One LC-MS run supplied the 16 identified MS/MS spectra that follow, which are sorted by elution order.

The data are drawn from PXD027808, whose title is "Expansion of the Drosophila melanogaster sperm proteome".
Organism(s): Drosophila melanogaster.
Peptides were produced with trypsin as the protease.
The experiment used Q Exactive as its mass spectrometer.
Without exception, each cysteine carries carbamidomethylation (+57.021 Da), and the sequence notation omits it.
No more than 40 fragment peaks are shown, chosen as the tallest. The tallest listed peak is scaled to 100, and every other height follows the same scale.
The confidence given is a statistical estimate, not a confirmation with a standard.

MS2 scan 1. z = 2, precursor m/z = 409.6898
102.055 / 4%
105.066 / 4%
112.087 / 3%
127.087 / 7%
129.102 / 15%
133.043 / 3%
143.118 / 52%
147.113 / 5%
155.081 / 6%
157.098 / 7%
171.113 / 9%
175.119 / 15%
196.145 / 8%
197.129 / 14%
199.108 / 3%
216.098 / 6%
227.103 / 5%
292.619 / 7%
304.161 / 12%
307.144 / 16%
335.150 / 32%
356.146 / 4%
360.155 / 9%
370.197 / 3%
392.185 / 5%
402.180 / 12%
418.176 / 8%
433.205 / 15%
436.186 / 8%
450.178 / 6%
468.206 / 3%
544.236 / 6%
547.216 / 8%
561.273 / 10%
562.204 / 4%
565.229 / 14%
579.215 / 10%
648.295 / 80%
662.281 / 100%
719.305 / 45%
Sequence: VGPEECK
Match confidence: 99%
Calculated monoisotopic mass: 817.3640 Da; Mass error: +1.3 ppm; Backbone bonds with an ion: 6 of 6
Ions assigned:
| m/z | ion |
|---|---|
| 147.113 | y1 +K |
| 307.144 | y2 +C |
| 436.186 | y3 +E |
| 565.229 | y4 +E |
| 662.281 | y5 +P |
| 719.305 | y6 +G |
| 360.155 | y6²⁺ |
| 157.098 | b2 +VG |
| 418.176 | y3-H2O |
| 547.216 | y4-H2O |
| 129.102 | a2 |
| 127.087 | int. GP-CO |
| 155.081 | int. GP |
| 199.108 | int. PE-CO |
| 227.103 | int. PE |
| 356.146 | int. PEE |
| 102.055 | E immonium |
| 133.043 | C(cam) immonium |

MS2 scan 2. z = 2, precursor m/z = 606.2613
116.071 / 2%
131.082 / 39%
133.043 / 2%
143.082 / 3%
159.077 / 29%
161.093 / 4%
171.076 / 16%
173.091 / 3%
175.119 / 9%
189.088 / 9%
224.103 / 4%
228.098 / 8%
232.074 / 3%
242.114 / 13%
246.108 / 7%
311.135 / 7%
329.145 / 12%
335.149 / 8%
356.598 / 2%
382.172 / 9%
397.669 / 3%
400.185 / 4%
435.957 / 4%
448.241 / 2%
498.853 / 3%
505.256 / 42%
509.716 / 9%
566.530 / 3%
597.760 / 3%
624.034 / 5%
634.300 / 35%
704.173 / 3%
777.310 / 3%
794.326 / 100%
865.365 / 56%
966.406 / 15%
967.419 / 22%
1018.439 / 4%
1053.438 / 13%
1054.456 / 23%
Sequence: SASTACEGLCR
Match confidence: 99%
Calculated monoisotopic mass: 1210.5071 Da; Mass error: +0.8 ppm; Backbone bonds with an ion: 9 of 10
Ions assigned:
| m/z | ion |
|---|---|
| 175.119 | y1 +R |
| 335.149 | y2 +C |
| 448.241 | y3 +L |
| 505.256 | y4 +G |
| 634.300 | y5 +E |
| 794.326 | y6 +C |
| 397.669 | y6²⁺ |
| 865.365 | y7 +A |
| 966.406 | y8 +T |
| 1053.438 | y9 +S |
| 159.077 | b2 +SA |
| 246.108 | b3 +S |
| 777.310 | y6-NH3 |
| 228.098 | b3-H2O |
| 329.145 | b4-H2O |
| 400.185 | b5-H2O |
| 131.082 | a2 |
| 161.093 | int. ST-CO |
| 171.076 | int. ST-H2O |
| 173.091 | int. TA |
| 189.088 | int. ST |
| 232.074 | int. AC |
| 133.043 | C(cam) immonium |

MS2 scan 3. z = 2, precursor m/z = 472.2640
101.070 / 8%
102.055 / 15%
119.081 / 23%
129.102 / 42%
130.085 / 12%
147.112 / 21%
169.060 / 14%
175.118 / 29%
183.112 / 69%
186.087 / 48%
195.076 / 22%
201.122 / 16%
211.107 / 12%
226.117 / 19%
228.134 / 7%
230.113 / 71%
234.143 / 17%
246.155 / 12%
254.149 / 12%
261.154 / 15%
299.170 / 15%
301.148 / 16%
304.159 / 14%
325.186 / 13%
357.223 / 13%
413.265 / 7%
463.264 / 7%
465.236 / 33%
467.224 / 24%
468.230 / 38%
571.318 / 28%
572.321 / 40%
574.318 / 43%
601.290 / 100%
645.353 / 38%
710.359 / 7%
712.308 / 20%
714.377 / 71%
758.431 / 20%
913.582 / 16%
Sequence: ANLAVQEAK
Match confidence: 99%
Calculated monoisotopic mass: 942.5134 Da; Mass error: +0.0 ppm; Backbone bonds with an ion: 4 of 8
Ions assigned:
| m/z | ion |
|---|---|
| 147.112 | y1 +K |
| 574.318 | y5 |
| 645.353 | y6 +A |
| 758.431 | y7 +L |
| 186.087 | b2 +AN |
| 299.170 | b3 +L |
| 129.102 | y1-H2O |
| 130.085 | y1-NH3 |
| 201.122 | y2-NH3 |
| 169.060 | b2-NH3 |
| 101.070 | Q immonium |
| 102.055 | E immonium |

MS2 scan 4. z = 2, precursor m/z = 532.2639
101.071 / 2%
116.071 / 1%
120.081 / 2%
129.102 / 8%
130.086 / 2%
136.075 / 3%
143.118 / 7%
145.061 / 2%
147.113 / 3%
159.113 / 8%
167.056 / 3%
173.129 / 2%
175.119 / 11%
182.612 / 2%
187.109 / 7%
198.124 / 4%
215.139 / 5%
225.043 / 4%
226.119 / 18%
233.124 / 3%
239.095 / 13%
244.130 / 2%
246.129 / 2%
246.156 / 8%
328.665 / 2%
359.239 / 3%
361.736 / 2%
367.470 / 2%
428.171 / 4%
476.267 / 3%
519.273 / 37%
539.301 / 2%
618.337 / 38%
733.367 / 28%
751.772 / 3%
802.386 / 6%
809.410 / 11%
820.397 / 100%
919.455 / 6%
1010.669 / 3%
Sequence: GSVSDVCLAR
Match confidence: 99%
Calculated monoisotopic mass: 1062.5128 Da; Mass error: +0.4 ppm; Backbone bonds with an ion: 8 of 9
Ions assigned:
| m/z | ion |
|---|---|
| 175.119 | y1 +R |
| 246.156 | y2 +A |
| 359.239 | y3 +L |
| 519.273 | y4 +C |
| 618.337 | y5 +V |
| 733.367 | y6 +D |
| 820.397 | y7 +S |
| 919.455 | y8 +V |
| 145.061 | b2 +GS |
| 244.130 | b3 +V |
| 802.386 | y7-H2O |
| 226.119 | b3-H2O |
| 428.171 | b5-H2O |
| 159.113 | int. SV-CO |
| 187.109 | int. SV |

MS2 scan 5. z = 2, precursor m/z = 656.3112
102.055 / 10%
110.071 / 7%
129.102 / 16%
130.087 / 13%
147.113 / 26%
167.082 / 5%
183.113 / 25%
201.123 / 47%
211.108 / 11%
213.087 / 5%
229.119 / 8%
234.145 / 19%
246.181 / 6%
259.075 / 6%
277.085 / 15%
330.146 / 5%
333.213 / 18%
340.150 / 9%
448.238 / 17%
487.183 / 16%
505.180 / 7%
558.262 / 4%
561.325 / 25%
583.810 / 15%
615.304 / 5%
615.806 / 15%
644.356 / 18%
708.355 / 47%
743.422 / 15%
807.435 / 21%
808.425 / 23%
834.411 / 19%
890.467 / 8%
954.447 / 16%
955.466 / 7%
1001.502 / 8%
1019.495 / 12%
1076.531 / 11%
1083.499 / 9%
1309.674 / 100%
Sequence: EVEM[Oxidation]VM[Oxidation]LDSVK
Match confidence: 99%
Calculated monoisotopic mass: 1310.6098 Da; Mass error: -1.5 ppm; Backbone bonds with an ion: 9 of 10
Ions assigned:
| m/z | ion |
|---|---|
| 147.113 | y1 +K |
| 246.181 | y2 +V |
| 333.213 | y3 +S |
| 448.238 | y4 +D |
| 561.325 | y5 +L |
| 708.355 | y6 +M[Oxidation] |
| 807.435 | y7 +V |
| 954.447 | y8 +M[Oxidation] |
| 1083.499 | y9 +E |
| 229.119 | b2 +EV |
| 129.102 | y1-H2O |
| 130.087 | y1-NH3 |
| 644.356 | y6-CH4SO |
| 890.467 | y8-CH4SO |
| 211.108 | b2-H2O |
| 340.150 | b3-H2O |
| 487.183 | b4-H2O |
| 102.055 | a1 |
| 201.123 | a2 |
| 259.075 | int. EM[Oxidation]-H2O |
| 277.085 | int. EM[Oxidation] |

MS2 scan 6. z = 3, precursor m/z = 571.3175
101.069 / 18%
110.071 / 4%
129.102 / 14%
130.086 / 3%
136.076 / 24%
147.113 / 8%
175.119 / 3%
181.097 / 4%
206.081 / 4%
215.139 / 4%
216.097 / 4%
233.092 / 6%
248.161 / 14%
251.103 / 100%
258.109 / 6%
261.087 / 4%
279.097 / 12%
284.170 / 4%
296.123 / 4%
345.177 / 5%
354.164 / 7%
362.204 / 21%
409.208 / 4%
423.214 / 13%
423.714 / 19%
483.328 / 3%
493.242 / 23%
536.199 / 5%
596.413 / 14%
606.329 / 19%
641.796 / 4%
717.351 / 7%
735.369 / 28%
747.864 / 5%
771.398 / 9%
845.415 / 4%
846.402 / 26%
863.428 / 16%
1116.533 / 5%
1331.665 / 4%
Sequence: KVALALPTM[Oxidation]SSVDVHK
Match confidence: 90%
Calculated monoisotopic mass: 1710.9338 Da; Mass error: -1.9 ppm; Backbone bonds with an ion: 5 of 15
Ions assigned:
| m/z | ion |
|---|---|
| 147.113 | y1 +K |
| 284.170 | y2 +H |
| 771.398 | y7 |
| 1116.533 | y10 +PTM[Oxidation] |
| 483.328 | b5 |
| 596.413 | b6 +L |
| 129.102 | y1-H2O |
| 130.086 | y1-NH3 |
| 110.071 | H immonium |
Probably co-isolated: DYQELMNTK/2 at m/z 571.26, with y2 248.161, b2 279.097, y3 362.204, y4 493.242, b4 536.199, y5 606.329, y6 735.369, y7 863.428

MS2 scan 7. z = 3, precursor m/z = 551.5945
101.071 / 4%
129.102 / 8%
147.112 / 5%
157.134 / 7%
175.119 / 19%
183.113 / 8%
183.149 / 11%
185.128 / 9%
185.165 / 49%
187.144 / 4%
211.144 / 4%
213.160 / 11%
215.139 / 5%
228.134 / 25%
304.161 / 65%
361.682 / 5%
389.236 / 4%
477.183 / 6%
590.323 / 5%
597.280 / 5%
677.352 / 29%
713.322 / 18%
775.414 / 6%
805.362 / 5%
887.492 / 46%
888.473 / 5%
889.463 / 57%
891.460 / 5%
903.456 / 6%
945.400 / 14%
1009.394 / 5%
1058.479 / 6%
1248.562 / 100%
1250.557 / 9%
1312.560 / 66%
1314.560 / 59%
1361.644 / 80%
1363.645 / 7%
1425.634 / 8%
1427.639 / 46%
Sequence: AGVLGQM[Oxidation]EEFRDER
Match confidence: 90%
Calculated monoisotopic mass: 1651.7624 Da; Mass error: -0.5 ppm; Backbone bonds with an ion: 5 of 13
Ions assigned:
| m/z | ion |
|---|---|
| 175.119 | y1 +R |
| 304.161 | y2 +E |
| 361.682 | y5²⁺ +FRD |
| 1312.560 | y10 |
| 1425.634 | y11 +L |
| 713.322 | y11²⁺ |
| 228.134 | b3 +AGV |
| 1248.562 | y10-CH4SO |
| 1361.644 | y11-CH4SO |
| 101.071 | a2 |

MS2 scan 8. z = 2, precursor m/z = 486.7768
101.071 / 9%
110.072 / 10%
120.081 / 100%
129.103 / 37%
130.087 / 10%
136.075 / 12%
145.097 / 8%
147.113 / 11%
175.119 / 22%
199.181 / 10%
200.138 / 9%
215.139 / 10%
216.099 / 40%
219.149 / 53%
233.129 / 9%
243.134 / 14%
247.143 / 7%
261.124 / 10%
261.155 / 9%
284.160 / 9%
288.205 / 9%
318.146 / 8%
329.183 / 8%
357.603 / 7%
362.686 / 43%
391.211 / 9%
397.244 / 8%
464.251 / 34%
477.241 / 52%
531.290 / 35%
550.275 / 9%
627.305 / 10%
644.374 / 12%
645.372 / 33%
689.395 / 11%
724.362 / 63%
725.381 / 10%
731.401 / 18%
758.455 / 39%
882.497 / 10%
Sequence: TNLLNELR
Match confidence: 98%
Calculated monoisotopic mass: 971.5400 Da; Mass error: -1.0 ppm; Backbone bonds with an ion: 5 of 7
Ions assigned:
| m/z | ion |
|---|---|
| 175.119 | y1 +R |
| 288.205 | y2 +L |
| 531.290 | y4 +NE |
| 644.374 | y5 +L |
| 216.099 | b2 +TN |
| 329.183 | b3 +L |

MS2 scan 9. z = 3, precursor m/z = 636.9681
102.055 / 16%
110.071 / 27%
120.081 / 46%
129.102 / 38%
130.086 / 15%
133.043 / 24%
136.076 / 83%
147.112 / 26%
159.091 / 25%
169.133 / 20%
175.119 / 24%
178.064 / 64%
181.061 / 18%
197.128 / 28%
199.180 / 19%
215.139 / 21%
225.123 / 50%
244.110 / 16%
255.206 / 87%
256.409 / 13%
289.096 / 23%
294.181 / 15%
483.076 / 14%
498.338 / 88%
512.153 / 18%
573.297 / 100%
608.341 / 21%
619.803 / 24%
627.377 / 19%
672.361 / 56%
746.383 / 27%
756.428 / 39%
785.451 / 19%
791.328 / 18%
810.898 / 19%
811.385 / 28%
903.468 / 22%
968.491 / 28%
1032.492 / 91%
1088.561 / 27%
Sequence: CQYNEILNEHSLNFK
Match confidence: 90%
Calculated monoisotopic mass: 1907.8836 Da; Mass error: -0.6 ppm; Backbone bonds with an ion: 4 of 14
Ions assigned:
| m/z | ion |
|---|---|
| 147.112 | y1 +K |
| 294.181 | y2 +F |
| 608.341 | y5 +SLN |
| 810.898 | y13²⁺ |
| 289.096 | b2 +CQ |
| 129.102 | y1-H2O |
| 130.086 | y1-NH3 |
| 133.043 | a1 |
| 102.055 | E immonium |
| 110.071 | H immonium |
| 120.081 | F immonium |
| 136.076 | Y immonium |

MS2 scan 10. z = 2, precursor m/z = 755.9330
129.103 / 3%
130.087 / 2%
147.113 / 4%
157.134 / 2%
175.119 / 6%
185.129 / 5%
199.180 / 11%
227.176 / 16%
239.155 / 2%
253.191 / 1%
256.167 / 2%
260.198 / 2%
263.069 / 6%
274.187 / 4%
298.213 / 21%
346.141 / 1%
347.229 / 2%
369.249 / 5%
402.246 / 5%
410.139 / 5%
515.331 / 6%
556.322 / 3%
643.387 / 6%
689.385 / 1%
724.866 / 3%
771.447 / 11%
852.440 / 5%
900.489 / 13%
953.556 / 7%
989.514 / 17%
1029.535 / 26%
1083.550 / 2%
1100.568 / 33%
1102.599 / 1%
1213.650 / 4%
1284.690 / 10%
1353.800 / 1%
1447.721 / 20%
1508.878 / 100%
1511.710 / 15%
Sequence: LLALAEEQQLQVR
Match confidence: 99%
Calculated monoisotopic mass: 1509.8515 Da; Mass error: -0.0 ppm; Backbone bonds with an ion: 11 of 12
Ions assigned:
| m/z | ion |
|---|---|
| 175.119 | y1 +R |
| 274.187 | y2 +V |
| 402.246 | y3 +Q |
| 515.331 | y4 +L |
| 643.387 | y5 +Q |
| 771.447 | y6 +Q |
| 900.489 | y7 +E |
| 1029.535 | y8 +E |
| 1100.568 | y9 +A |
| 1213.650 | y10 +L |
| 1284.690 | y11 +A |
| 227.176 | b2 +LL |
| 298.213 | b3 +A |
| 1083.550 | y9-NH3 |
| 199.180 | a2 |
| 157.134 | int. LA-CO |
| 185.129 | int. LA |
| 256.167 | int. ALA |
| 369.249 | int. LALA |
Probably co-isolated: DM[Oxidation]FLHYDNISLK/2 at m/z 756.36, with y1 147.113, y2 260.198, b2 263.069, y3 347.229, b3 410.139, y6 689.385, y7 852.440

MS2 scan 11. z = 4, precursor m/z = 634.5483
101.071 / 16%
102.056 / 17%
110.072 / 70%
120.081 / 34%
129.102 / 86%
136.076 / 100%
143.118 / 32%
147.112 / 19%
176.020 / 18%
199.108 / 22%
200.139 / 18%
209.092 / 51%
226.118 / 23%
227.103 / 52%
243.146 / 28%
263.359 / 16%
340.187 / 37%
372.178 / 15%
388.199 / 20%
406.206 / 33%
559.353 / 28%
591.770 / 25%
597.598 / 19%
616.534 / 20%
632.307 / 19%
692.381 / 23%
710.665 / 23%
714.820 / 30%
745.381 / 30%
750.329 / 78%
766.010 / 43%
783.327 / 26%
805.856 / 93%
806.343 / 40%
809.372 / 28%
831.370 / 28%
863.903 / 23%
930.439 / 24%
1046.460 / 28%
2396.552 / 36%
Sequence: NKYPELVQAYM[Oxidation]HDVHEEFNR
Match confidence: 90%
Calculated monoisotopic mass: 2534.1649 Da; Mass error: -0.3 ppm; Backbone bonds with an ion: 7 of 19
Ions assigned:
| m/z | ion |
|---|---|
| 831.370 | y6 |
| 930.439 | y7 +V |
| 591.770 | y9²⁺ +HD |
| 597.598 | y14³⁺ |
| 710.665 | y17³⁺ +PEL |
| 243.146 | b2 +NK |
| 406.206 | b3 +Y |
| 632.307 | b5 +PE |
| 745.381 | b6 +L |
| 226.118 | b2-NH3 |
| 388.199 | b3-H2O |
| 340.187 | int. PEL |
| 101.071 | Q immonium |
| 102.056 | E immonium |
| 110.072 | H immonium |
| 120.081 | F immonium |
| 136.076 | Y immonium |

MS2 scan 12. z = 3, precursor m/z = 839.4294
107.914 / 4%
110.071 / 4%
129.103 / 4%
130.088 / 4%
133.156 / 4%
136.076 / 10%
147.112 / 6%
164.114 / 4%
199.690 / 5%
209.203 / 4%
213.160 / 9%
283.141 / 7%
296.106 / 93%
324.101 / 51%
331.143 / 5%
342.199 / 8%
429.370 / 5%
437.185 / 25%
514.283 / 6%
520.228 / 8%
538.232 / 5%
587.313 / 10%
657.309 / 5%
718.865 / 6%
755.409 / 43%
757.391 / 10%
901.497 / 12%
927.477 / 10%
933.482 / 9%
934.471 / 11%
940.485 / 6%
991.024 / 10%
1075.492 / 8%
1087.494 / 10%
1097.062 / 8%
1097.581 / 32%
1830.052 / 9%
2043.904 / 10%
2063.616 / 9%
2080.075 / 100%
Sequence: CYITLTQSLHLVM[Oxidation]GGAPAGPAGTGK
Match confidence: 90%
Calculated monoisotopic mass: 2515.2563 Da; Mass error: +4.0 ppm; Backbone bonds with an ion: 9 of 24
Ions assigned:
| m/z | ion |
|---|---|
| 147.112 | y1 +K |
| 587.313 | y7 |
| 755.409 | y9 +PA |
| 940.485 | y12 +GGA |
| 718.865 | y16²⁺ |
| 933.482 | y20²⁺ |
| 2080.075 | y22 +TL |
| 324.101 | b2 +CY |
| 437.185 | b3 +I |
| 538.232 | b4 +T |
| 129.103 | y1-H2O |
| 130.088 | y1-NH3 |
| 520.228 | b4-H2O |
| 296.106 | a2 |
| 213.160 | int. LV |
| 283.141 | int. GGAP |
| 110.071 | H immonium |
| 136.076 | Y immonium |

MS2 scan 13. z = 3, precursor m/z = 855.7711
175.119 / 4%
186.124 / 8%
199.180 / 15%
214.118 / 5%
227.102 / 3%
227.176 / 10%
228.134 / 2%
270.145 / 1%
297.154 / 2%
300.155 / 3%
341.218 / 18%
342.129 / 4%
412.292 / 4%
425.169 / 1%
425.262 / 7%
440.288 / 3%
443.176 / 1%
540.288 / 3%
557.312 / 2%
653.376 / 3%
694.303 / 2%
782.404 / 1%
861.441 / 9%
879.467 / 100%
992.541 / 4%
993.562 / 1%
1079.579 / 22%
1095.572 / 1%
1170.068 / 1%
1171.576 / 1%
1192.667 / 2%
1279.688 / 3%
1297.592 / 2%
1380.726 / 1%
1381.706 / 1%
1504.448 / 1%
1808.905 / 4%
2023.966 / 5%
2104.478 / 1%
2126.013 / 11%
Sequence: LINVTTDSPEDTSISIPELDLHR
Match confidence: 99%
Calculated monoisotopic mass: 2564.2970 Da; Mass error: -2.1 ppm; Backbone bonds with an ion: 16 of 22
Ions assigned:
| m/z | ion |
|---|---|
| 175.119 | y1 +R |
| 425.262 | y3 +LH |
| 540.288 | y4 +D |
| 653.376 | y5 +L |
| 782.404 | y6 +E |
| 879.467 | y7 +P |
| 992.541 | y8 +I |
| 1079.579 | y9 +S |
| 1192.667 | y10 +I |
| 1279.688 | y11 +S |
| 1380.726 | y12 +T |
| 861.441 | y15²⁺ +PED |
| 1808.905 | y16 +S |
| 2126.013 | y19 +TTD |
| 1170.068 | y21²⁺ +NV |
| 227.176 | b2 +LI |
| 341.218 | b3 +N |
| 440.288 | b4 +V |
| 199.180 | a2 |
| 412.292 | a4 |
| 186.124 | int. NV-CO |
| 214.118 | int. NV |
| 227.102 | int. PE |
| 228.134 | int. IN |
| 342.129 | int. PED |
| 443.176 | int. PEDT |

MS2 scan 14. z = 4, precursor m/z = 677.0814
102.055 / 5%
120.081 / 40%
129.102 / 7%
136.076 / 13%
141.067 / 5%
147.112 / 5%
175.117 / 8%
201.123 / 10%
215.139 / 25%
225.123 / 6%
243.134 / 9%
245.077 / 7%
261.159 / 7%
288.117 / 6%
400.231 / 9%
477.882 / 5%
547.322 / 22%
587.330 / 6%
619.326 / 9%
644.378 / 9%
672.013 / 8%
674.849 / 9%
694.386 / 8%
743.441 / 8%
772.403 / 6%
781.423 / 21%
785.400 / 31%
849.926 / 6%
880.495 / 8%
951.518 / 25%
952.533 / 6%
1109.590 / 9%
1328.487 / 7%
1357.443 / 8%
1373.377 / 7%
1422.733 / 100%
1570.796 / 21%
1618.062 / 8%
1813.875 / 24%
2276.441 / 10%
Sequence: DKETFVTADEFGQDLEHVEVLQR
Match confidence: 90%
Calculated monoisotopic mass: 2704.2980 Da; Mass error: -0.6 ppm; Backbone bonds with an ion: 9 of 22
Ions assigned:
| m/z | ion |
|---|---|
| 175.117 | y1 +R |
| 644.378 | y5 |
| 743.441 | y6 +V |
| 880.495 | y7 +H |
| 619.326 | y10²⁺ +DLE |
| 1422.733 | y12 +GQ |
| 785.400 | y13²⁺ +F |
| 849.926 | y14²⁺ +E |
| 1813.875 | y15 +D |
| 674.849 | y11-NH3²⁺ |
| 201.123 | int. VT |
| 215.139 | int. LE-CO |
| 225.123 | int. LE-H2O |
| 243.134 | int. LE |
| 245.077 | int. DE |
| 288.117 | int. TAD |
| 102.055 | E immonium |
| 120.081 | F immonium |

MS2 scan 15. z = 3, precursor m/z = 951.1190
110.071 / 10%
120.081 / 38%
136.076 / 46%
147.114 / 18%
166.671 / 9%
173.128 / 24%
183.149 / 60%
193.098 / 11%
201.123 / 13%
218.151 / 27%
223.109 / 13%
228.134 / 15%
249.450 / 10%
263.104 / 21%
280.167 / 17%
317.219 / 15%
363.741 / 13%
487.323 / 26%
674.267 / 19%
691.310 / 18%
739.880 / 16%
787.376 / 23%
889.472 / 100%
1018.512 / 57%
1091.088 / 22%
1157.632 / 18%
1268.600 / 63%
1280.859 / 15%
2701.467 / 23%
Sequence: SITM[Oxidation]NQLYGSFDPISYEWTDGLVAK
Match confidence: 90%
Calculated monoisotopic mass: 2850.3422 Da; Mass error: -2.5 ppm; Backbone bonds with an ion: 10 of 24
Ions assigned:
| m/z | ion |
|---|---|
| 147.114 | y1 +K |
| 218.151 | y2 +A |
| 317.219 | y3 +V |
| 487.323 | y5 +GL |
| 889.472 | y8 +WTD |
| 1018.512 | y9 +E |
| 1268.600 | y11 +SY |
| 739.880 | y13²⁺ +PI |
| 201.123 | b2 +SI |
| 691.310 | b6 |
| 787.376 | b7-NH3 |
| 173.128 | a2 |
| 263.104 | int. FD |
| 120.081 | F immonium |
| 136.076 | Y immonium |

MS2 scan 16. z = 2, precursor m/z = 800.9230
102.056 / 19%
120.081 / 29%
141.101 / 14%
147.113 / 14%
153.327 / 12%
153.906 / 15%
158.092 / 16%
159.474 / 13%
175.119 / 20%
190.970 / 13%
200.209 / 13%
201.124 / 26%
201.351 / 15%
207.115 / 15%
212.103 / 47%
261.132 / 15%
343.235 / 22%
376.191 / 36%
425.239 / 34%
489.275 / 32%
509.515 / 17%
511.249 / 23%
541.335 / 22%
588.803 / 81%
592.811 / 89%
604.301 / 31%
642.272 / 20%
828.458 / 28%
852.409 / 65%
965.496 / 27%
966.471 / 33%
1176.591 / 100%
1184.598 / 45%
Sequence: [Gln->pyro-Glu]-QLVTPNLTFDISNR
Match confidence: 99%
Calculated monoisotopic mass: 1599.8257 Da; Mass error: +3.6 ppm; Backbone bonds with an ion: 7 of 13
Ions assigned:
| m/z | ion |
|---|---|
| 175.119 | y1 +R |
| 376.191 | y3 +SN |
| 489.275 | y4 +I |
| 604.301 | y5 +D |
| 852.409 | y7 +TF |
| 965.496 | y8 +L |
| 1176.591 | y10 +PN |
| 588.803 | y10²⁺ |
| 425.239 | b4 |
| 158.092 | y1-NH3 |
| 207.115 | b2-H2O |
| 201.124 | int. VT |
| 212.103 | int. PN |
| 120.081 | F immonium |